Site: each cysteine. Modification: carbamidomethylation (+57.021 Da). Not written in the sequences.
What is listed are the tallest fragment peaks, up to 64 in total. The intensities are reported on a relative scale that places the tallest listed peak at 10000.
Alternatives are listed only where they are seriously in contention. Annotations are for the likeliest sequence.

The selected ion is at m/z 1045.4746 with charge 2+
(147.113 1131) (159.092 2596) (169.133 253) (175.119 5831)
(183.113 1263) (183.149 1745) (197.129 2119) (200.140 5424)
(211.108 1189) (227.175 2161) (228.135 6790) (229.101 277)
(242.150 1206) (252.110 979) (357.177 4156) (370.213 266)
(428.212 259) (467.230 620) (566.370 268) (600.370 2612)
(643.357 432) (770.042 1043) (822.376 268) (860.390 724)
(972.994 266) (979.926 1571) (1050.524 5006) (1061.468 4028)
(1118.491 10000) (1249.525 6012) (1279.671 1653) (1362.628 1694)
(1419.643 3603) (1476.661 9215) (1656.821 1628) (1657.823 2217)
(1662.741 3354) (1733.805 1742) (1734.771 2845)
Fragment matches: 159.092 -> immonium W | 175.119 -> y1 | 200.140 -> a2 | 211.108 -> b2-NH3 | 228.135 -> b2 | 357.177 -> b3 | 428.212 -> b4 | 467.230 -> y3 | 1061.468 -> y8 | 1118.491 -> y9 | 1249.525 -> y10 | 1362.628 -> y11 | 1419.643 -> y12 | 1476.661 -> y13 | 1662.741 -> y14
Candidate: NLEAWGGLMGPGYNYYER
Conf.: 99%
PTMs: none
Elemental formula: C95H132N24O28S
Calculated monoisotopic mass: 2088.9364 Da
Mass error: -0.8 ppm
Share of listed intensity explained: 66%
Neutral mass: 2088.935 Da
Order not shown by the fragments: N1-L2, P11-Y15, Y16-E17

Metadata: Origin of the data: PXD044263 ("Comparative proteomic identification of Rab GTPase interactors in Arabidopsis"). The sample was sourced from Arabidopsis thaliana. The sample: strain: Col-0; material: roots; treatment: naphthyl acetic acid; dose: 5 µM; time: 3 days after treatment (17 days growth); medium: 0.3x Murashige and Skoog, 1% sucrose, liquid; extract: anti-GFP co-immunoprecipitation of crosslinked microsomes. Proteolysis was carried out with trypsin. Measurements were performed with Q Exactive as the instrument.